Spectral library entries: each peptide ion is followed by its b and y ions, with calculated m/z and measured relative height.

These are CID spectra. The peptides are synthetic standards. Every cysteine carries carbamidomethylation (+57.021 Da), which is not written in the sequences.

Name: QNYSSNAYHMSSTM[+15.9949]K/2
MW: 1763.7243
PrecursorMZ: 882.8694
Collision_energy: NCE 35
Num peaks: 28
395.196 80 y3
406.172 80 b3
482.228 80 y4
493.204 80 b4
500.715 80 y8²⁺
569.260 240 y5
593.255 40 y10²⁺
636.771 200 y11²⁺
642.259 40 b11²⁺
680.287 240 y12²⁺
694.279 200 b6
700.300 400 y6
736.299 240 b13²⁺
761.819 360 y13²⁺
765.316 40 b7
809.817 240 b14²⁺
818.840 999 y14²⁺
837.359 799 y7
1000.423 360 y8
1065.438 80 b9
1071.460 200 y9
1185.503 160 y10
1196.479 160 b10
1272.535 120 y11
1283.511 80 b11
1359.567 160 y12
1370.543 80 b12
1522.630 80 y13

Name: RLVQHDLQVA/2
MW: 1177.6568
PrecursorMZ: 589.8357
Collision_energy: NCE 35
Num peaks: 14
341.680 20 y6²⁺
369.261 50 b3
375.206 20 b6²⁺
430.266 10 y4
431.748 40 b7²⁺
495.778 999 b8²⁺
497.319 120 b4
511.785 20 y9²⁺
545.293 989 y5
634.378 30 b5
682.352 20 y6
749.405 70 b6
862.489 100 b7
990.548 30 b8

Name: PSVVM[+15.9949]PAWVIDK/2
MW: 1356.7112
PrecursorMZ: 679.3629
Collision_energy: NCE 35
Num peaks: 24
262.140 80 y2
284.160 140 b3
375.224 90 y3
383.229 120 b4
414.734 20 y7²⁺
474.292 130 y4
488.252 50 y8²⁺
530.264 260 b5
537.786 30 y9²⁺
587.320 40 y10²⁺
627.317 10 b6
630.836 20 y11²⁺
660.372 70 y5
698.354 20 b7
731.409 30 y6
828.461 999 y7
884.433 70 b8
975.497 470 y8
983.502 70 b9
1074.565 310 y9
1096.586 80 b10
1173.634 100 y10
1211.613 60 b11
1260.666 50 y11

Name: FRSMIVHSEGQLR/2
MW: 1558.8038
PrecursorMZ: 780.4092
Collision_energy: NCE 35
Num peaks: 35
288.203 79 y2
304.177 191 b2
345.182 34 y6²⁺
367.705 22 b6²⁺
391.209 56 b3
413.712 79 y7²⁺
416.262 34 y3
436.234 45 b7²⁺
463.246 22 y8²⁺
473.283 999 y4
479.750 34 b8²⁺
519.788 34 y9²⁺
522.249 101 b4
544.271 67 b9²⁺
572.782 112 b10²⁺
585.308 45 y10²⁺
602.326 123 y5
628.824 168 y11²⁺
635.333 292 b5
636.811 348 b11²⁺
689.358 494 y6
693.353 135 b12²⁺
706.875 236 y12²⁺
734.402 606 b6
826.417 797 y7
871.461 382 b7
925.485 550 y8
958.493 180 b8
1038.569 202 y9
1087.535 876 b9
1144.557 101 b10
1169.609 236 y10
1256.642 831 y11
1272.615 79 b11
1385.699 258 b12

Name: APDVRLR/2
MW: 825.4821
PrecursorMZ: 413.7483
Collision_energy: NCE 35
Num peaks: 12
169.097 10 b2
175.119 60 y1
272.190 999 y4²⁺
284.124 30 b3
288.203 40 y2
329.703 240 y5²⁺
378.230 140 y6²⁺
383.193 20 b4
539.294 20 b5
543.373 30 y4
652.378 30 b6
658.399 30 y5

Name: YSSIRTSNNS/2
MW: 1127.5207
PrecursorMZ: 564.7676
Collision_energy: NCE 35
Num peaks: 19
220.093 77 y2
251.103 269 b2
334.136 77 y3
338.135 19 b3
421.168 115 y4
439.720 173 y8²⁺
451.219 77 b4
455.225 115 b8²⁺
483.236 77 y9²⁺
512.246 999 b9²⁺
522.215 250 y5
607.320 288 b5
678.317 423 y6
708.367 154 b6
791.401 154 y7
795.400 211 b7
878.433 788 y8
909.442 307 b8
965.465 154 y9